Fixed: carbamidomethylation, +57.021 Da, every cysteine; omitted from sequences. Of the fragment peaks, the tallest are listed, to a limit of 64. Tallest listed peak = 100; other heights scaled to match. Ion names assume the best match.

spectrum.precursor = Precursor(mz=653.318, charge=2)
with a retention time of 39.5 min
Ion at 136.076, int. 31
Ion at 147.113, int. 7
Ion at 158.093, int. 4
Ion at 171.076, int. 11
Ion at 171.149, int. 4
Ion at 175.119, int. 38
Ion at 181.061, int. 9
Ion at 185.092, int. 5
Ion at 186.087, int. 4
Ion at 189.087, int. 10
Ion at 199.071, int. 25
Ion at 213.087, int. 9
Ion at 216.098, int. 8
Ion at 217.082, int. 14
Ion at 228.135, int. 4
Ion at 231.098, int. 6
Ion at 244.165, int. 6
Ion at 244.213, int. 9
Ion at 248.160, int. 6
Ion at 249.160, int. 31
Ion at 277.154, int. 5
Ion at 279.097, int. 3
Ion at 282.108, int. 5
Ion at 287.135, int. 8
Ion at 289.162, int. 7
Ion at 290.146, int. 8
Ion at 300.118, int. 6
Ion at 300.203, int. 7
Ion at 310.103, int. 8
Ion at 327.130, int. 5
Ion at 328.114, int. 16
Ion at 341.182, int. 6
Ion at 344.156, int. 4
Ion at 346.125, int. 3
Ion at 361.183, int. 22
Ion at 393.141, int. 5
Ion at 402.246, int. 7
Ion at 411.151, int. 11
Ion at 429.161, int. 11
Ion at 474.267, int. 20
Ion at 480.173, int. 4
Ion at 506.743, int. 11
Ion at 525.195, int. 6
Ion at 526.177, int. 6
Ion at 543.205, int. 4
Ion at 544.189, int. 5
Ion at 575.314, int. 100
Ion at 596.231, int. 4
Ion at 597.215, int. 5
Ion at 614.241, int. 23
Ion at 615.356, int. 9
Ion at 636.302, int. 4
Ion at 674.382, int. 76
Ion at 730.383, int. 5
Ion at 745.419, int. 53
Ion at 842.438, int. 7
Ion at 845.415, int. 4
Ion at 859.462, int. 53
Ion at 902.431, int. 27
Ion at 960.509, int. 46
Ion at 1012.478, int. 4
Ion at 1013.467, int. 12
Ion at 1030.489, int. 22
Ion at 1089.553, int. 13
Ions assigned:
- y1, 175.119
- y2, 290.146
- y3, 361.183
- y4, 474.267
- y5, 575.314
- y6, 674.382
- y7, 745.419
- y8, 859.462
- y9, 960.509
- y10, 1089.553
- b2, 217.082
- b3, 346.125
- y1-NH3, 158.093
- y3-NH3, 344.156
- y8-NH3, 842.438
- b2-H2O, 199.071
- b3-H2O, 328.114
- b4-H2O, 429.161
- b5-H2O, 543.205
- b5-NH3, 544.189
- b6-H2O, 614.241
- a2, 189.087
- int NA, 186.087
- int ET-H2O, 213.087
- int TN, 216.098
- int ET, 231.098
- int TNA, 287.135
ID: ESETNAVTLADR
Probability correct: 99%
Modifications: none | Chemical formula: C52H88N16O23 | Calculated mass: 1304.6208 Da | Share of listed intensity explained: 65% | Bond coverage: 10 of 11 | Protein match: Zn-dependent peptidase, putative (EHI_124430, C4LZH9) | Position in protein: 161-172 | Organism: Entamoeba histolytica | Precursor neutral mass: 1304.621 Da | Order taken from the database: E1-S2

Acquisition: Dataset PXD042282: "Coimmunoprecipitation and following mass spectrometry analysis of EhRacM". This sample is of Entamoeba histolytica HM-1:IMSS origin. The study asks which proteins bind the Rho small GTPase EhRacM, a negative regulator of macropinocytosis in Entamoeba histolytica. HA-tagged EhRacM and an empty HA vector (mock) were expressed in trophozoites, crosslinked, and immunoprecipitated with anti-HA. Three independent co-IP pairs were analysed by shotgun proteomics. Recorded for this sample: strain: HM-1:IMSS; material: trophozoites; genotype: empty vector (pEhEx-HA mock); treatment: DSP crosslinking; medium: BIS medium; extract: anti-HA co-immunoprecipitation eluate. Digested with trypsin. Which instrument? Orbitrap Fusion Lumos.